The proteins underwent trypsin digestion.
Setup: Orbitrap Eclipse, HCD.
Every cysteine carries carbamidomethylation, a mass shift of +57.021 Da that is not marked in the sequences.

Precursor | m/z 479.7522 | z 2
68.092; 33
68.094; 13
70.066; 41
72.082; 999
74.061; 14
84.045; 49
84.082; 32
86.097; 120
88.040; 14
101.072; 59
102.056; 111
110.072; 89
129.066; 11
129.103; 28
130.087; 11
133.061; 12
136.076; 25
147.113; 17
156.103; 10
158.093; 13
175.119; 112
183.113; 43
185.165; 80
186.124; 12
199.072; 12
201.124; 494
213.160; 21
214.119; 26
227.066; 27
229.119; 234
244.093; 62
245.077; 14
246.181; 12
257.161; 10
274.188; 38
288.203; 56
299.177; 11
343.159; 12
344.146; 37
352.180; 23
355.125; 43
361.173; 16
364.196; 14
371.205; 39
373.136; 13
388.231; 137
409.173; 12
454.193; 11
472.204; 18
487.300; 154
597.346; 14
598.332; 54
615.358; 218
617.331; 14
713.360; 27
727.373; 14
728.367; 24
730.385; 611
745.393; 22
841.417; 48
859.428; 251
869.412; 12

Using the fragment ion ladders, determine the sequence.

With a charge of 2+, the precursor at m/z 479.7522 amounts to 957.490 Da as a neutral molecule.

From the C-terminus, the y series, with water plus one proton (19.018) as its origin:
y1 175.119: +156.101 = R
y2 274.188: +99.069 = V
y3 388.231: +114.043 = N
y4 487.300: +99.069 = V
y5 615.358: +128.058 = Q
y6 730.385: +115.027 = D
y7 859.428: +129.043 = E
Subtracting the last y ion from MH+: 99.07 = V

Take a proton (1.007) as the start and read the b series from the N-terminus:
b2 229.119: +228.112 = possibly D + L/I, or E + V, or M + P
b3 344.146: +115.027 = D
b4 472.204: +128.058 = Q

The match is VEDQVNVR (calculated mass 957.488 Da).

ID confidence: secure
What each peak is: {"72.082": "imm. V", "84.045": "imm. E-H2O", "88.040": "imm. D", "101.072": "imm. Q", "102.056": "imm. E", "158.093": "y1-NH3", "175.119": "y1", "186.124": "VN-CO internal", "201.124": "a2", "214.119": "VN internal", "227.066": "ED-H2O internal", "229.119": "b2", "244.093": "DQ internal", "245.077": "ED internal", "257.161": "y2-NH3", "274.188": "y2", "343.159": "DQV internal", "344.146": "b3", "355.125": "EDQ-H2O internal", "371.205": "y3-NH3", "373.136": "EDQ internal", "388.231": "y3", "454.193": "b4-H2O", "472.204": "b4", "487.300": "y4", "598.332": "y5-NH3", "615.358": "y5", "713.360": "y6-NH3", "730.385": "y6", "841.417": "y7-H2O", "859.428": "y7"}